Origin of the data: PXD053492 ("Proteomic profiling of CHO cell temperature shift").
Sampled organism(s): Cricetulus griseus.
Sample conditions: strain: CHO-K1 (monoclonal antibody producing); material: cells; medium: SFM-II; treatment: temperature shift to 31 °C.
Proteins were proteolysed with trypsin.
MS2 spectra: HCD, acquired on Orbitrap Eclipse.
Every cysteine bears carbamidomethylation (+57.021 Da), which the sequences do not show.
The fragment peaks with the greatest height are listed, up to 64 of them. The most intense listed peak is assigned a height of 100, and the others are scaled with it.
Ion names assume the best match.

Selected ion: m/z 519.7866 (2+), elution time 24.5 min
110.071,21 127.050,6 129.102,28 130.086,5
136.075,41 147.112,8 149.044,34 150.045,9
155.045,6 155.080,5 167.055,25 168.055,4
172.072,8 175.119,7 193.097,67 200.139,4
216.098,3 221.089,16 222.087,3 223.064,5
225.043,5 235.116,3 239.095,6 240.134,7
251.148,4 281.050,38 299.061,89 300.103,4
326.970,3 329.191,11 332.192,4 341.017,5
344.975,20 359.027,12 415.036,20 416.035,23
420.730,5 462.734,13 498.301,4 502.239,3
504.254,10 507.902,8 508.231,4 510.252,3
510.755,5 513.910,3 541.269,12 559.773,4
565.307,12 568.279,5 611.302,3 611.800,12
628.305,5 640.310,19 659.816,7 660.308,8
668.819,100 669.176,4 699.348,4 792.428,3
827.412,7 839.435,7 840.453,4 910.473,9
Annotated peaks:
- 175.119: y1
- 200.139: b2
- 329.191: y3
- 498.301: b5
- 541.269: y5
- 839.435: y8
- 910.473: y9
Candidate: KANAIPDGPR
Estimated probability: 90%
Calculated monoisotopic mass: 1037.5618 Da | Precursor mass error: -3.0 ppm | Matched intensity: 7% | Bond coverage: 5 of 9 | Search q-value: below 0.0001 | Neutral mass: 1037.559 Da | Order taken from the database: N3-I5, P6-D7, G8-P9